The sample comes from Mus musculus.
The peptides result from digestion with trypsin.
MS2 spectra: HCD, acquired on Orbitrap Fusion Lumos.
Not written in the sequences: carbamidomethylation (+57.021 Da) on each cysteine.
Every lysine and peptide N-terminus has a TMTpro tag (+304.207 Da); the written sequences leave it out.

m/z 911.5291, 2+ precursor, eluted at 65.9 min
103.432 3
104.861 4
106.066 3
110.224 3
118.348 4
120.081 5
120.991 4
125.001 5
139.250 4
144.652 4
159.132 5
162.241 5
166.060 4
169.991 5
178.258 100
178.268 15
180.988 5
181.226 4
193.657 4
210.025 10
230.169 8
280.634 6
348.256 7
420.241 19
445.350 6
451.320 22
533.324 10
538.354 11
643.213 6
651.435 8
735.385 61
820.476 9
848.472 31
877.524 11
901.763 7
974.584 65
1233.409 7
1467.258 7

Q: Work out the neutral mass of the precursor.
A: 1821.044 Da, found by subtracting 1.00728 from the m/z and multiplying the difference by 2.

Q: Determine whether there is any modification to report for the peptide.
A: The answer is no.

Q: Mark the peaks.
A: 451.320 y1 +K; 538.354 y2 +S; 651.435 y3 +L; 877.524 y5 +PE; 974.584 y6 +P; 420.241 b1 +D; 533.324 b2 +I; 735.385 b4 +SD; 848.472 b5 +L; 820.476 a5

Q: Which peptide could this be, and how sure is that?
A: DISDLPPELSK
Confidence: 99%

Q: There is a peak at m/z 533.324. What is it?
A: m/z 533.324 is due to b2, that is, the first 2 residues (DI), charge 1+.